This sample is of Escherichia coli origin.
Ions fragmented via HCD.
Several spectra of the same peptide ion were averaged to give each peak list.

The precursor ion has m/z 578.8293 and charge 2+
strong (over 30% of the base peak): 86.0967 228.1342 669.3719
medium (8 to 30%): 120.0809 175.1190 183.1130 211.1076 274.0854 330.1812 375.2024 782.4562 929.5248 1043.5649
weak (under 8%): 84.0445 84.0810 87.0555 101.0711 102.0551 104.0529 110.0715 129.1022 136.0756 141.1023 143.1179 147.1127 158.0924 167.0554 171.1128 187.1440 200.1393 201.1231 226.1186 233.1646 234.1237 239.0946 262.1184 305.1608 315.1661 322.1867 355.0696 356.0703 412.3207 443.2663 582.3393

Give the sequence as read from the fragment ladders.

The precursor ion (m/z 578.8293, charge 2+) has a neutral mass of 1155.644 Da.

y-ion series, C-terminus onward, starting at 19.018 (water plus a proton):
y1 175.1190: +156.1012 = R
y2 322.1867: +147.0677 = F
y4 582.3393: +260.1526 = a gap (could be F + L/I, in either order)
y5 669.3719: +87.0326 = S
y6 782.4562: +113.0843 = L/I
y7 929.5248: +147.0686 = F
y8 1043.5649: +114.0401 = N
Between the last y ion and the whole peptide (MH+): 113.09 = L/I

b ladder, starting at 1.007 for a proton, read from the N-terminus:
b2 228.1342: +227.1269 = a gap (could be A + R, or L/I + N, or Q + V, in either order)
b3 375.2024: +147.0682 = F

Putting the steps together: LNFLS<260.1526>FR. This is not a full sequence. L stands for leucine or isoleucine, which have the same mass.

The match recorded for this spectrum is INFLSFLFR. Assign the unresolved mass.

260.1526 Da is FL, whose residues add up to 260.152.
The peptide's calculated mass is 1155.644 Da.

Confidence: near certain, 99%
Ion assignments:
175.1190 y1
322.1867 y2
582.3393 y4
669.3719 y5
782.4562 y6
929.5248 y7
1043.5649 y8
228.1342 b2
375.2024 b3
158.0924 y1-NH3
305.1608 y2-NH3
211.1076 b2-NH3
200.1393 a2
183.1130 int(LS-H2O)
201.1231 int(LS)
234.1237 int(NF-CO)
262.1184 int(NF)
86.0967 Imm-L/I
87.0555 Imm-N
120.0809 Imm-F